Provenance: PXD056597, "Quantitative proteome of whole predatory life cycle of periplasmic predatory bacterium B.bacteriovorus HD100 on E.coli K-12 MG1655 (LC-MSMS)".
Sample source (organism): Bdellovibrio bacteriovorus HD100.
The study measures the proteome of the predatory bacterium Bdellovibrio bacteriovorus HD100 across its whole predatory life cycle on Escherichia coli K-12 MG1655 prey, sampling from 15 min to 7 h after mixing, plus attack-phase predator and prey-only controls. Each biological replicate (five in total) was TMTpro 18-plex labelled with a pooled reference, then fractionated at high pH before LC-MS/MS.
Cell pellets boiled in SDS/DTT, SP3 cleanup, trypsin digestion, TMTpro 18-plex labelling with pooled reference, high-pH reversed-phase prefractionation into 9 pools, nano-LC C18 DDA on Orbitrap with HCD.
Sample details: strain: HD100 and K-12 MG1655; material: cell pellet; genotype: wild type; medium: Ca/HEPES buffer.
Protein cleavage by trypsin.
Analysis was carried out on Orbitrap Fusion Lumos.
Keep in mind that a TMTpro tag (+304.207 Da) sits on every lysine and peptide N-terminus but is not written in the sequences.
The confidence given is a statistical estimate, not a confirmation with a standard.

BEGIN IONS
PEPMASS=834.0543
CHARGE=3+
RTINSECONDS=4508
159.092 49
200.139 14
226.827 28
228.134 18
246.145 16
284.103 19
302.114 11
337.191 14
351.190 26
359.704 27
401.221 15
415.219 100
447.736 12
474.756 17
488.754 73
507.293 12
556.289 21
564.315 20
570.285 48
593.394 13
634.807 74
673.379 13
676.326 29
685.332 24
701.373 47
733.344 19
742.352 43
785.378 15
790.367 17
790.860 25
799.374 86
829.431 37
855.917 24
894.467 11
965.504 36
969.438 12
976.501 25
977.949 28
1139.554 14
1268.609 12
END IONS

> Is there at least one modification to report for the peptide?
None to report.

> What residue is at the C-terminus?
N (asparagine).

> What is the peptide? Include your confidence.
1. MAGHQFYETNNIEDWNLN (confidence 0.99)

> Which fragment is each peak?
159.09,immonium W
228.13,y2-H2O
246.15,y2
302.11,DW internal
351.19,b4++
415.22,b5++
488.75,b6++
507.29,b2
564.32,b3
570.29,b7++
634.81,b8++
673.38,a4
676.33,b9-H2O++
685.33,b9++
701.37,b4
733.34,b10-H2O++
742.35,b10++
790.37,b11-H2O++
790.86,b11-NH3++
799.37,b11++
829.43,b5
855.92,b12++
969.44,b14-NH3++
976.50,b6
977.95,b14++
1139.55,b7
1268.61,b8

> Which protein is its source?
ABC transporter, substrate binding protein (appA, Q6ML31), residues 547 to 564.